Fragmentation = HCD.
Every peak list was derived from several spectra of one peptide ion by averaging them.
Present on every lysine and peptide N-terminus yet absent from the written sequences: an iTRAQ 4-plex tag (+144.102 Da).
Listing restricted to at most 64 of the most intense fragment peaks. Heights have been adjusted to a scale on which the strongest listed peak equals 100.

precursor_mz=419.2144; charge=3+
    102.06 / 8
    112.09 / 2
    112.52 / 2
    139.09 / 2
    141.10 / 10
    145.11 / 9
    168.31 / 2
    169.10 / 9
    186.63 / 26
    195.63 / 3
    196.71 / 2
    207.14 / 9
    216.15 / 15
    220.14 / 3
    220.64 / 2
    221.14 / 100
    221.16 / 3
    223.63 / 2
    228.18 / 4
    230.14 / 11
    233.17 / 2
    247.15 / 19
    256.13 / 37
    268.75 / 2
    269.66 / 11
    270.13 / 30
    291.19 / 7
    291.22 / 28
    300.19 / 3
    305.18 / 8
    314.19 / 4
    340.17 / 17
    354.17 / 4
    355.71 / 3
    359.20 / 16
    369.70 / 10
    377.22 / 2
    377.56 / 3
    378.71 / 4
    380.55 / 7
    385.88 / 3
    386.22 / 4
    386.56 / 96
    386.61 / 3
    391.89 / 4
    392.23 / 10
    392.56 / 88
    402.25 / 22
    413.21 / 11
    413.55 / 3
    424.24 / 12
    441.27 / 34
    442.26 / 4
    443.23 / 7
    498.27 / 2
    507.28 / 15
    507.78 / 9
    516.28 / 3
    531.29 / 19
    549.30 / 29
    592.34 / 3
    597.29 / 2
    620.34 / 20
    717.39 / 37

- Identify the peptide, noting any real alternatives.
  ARS[Phospho]PAEEK
P(correct): 0.99

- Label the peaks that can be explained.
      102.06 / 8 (immonium E)
    112.09 / 2 (immonium R-17)
    112.52 / 2 (?)
    139.09 / 2 (?)
    141.10 / 10 (internal-PA-28)
    145.11 / 9 (intact tag)
    168.31 / 2 (?)
    169.10 / 9 (internal-PA)
    186.63 / 26 (b2^2)
    195.63 / 3 (?)
    196.71 / 2 (?)
    207.14 / 9 (?)
    216.15 / 15 (b1)
    220.14 / 3 (?)
    220.64 / 2 (?)
    221.14 / 100 (b3-98^2)
    221.16 / 3 (?)
    223.63 / 2 (?)
    228.18 / 4 (?)
    230.14 / 11 (?)
    233.17 / 2 (?)
    247.15 / 19 (?)
    256.13 / 37 (?)
    268.75 / 2 (?)
    269.66 / 11 (b4-98^2)
    270.13 / 30 (b3^2)
    291.19 / 7 (?)
    291.22 / 28 (y1)
    300.19 / 3 (?)
    305.18 / 8 (b5-98^2)
    314.19 / 4 (?)
    340.17 / 17 (?)
    354.17 / 4 (b5^2)
    355.71 / 3 (?)
    359.20 / 16 (y5^2)
    369.70 / 10 (b6-98^2)
    377.22 / 2 (?)
    377.56 / 3 (?)
    378.71 / 4 (?)
    380.55 / 7 (?)
    385.88 / 3 (?)
    386.22 / 4 (?)
    386.56 / 96 (precursor-98^3)
    386.61 / 3 (?)
    391.89 / 4 (?)
    392.23 / 10 (?)
    392.56 / 88 (?)
    402.25 / 22 (y2-18)
    413.21 / 11 (precursor-18^3)
    413.55 / 3 (precursor-18^3 13C)
    424.24 / 12 (?)
    441.27 / 34 (b3-98)
    442.26 / 4 (?)
    443.23 / 7 (?)
    498.27 / 2 (?)
    507.28 / 15 (?)
    507.78 / 9 (?)
    516.28 / 3 (?)
    531.29 / 19 (y3-18)
    549.30 / 29 (y3)
    592.34 / 3 (?)
    597.29 / 2 (?)
    620.34 / 20 (y4)
    717.39 / 37 (y5)